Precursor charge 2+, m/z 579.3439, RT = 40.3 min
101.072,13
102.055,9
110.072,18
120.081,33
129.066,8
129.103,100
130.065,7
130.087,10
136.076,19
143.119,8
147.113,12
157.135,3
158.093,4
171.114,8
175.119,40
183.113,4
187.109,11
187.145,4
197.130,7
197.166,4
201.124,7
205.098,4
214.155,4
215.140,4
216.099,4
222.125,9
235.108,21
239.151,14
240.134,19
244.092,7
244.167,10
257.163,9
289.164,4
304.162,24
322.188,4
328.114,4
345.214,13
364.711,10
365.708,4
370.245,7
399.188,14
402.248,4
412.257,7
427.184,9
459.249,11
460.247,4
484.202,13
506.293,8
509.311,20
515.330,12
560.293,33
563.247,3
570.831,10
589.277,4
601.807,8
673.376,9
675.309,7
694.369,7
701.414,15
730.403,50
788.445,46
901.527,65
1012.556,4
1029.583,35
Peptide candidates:
1. KQLSWLINR (99%)
PTMs: none
Error: +1.4 ppm
Matched intensity: 34%
Bond coverage: 8 of 8
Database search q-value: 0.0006
Source protein: Lysine-specific demethylase 2B (KDM2B, Q8NHM5)
Organism: Homo sapiens
Observed mass: 1156.673 Da
Residues the ladder does not order: none
Peak assignments:
y(7)	901.527
y(6)	788.445
y(1)	175.119
y(8)	1029.583
b(2)-NH3	240.134
y(5)	701.414
b(2)-H2O	239.151
imm. Q	101.072
y(4)	515.330
precursor-NH3^2	570.831
b(2)	257.163
y(8)-H2O^2	506.293
b(3)	370.245
y(8)-NH3	1012.556
y(3)	402.248
y(1)-NH3	158.093
y(2)	289.164

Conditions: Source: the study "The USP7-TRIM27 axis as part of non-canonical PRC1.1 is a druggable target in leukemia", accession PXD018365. Sample from Homo sapiens. The sample: strain: K562; genotype: expressing GFP-RING1B; treatment: vehicle (DMSO); extract: GFP-Trap pull-down. The digestion used trypsin. The mass spectrometer used was Q Exactive, with HCD as the fragmentation method.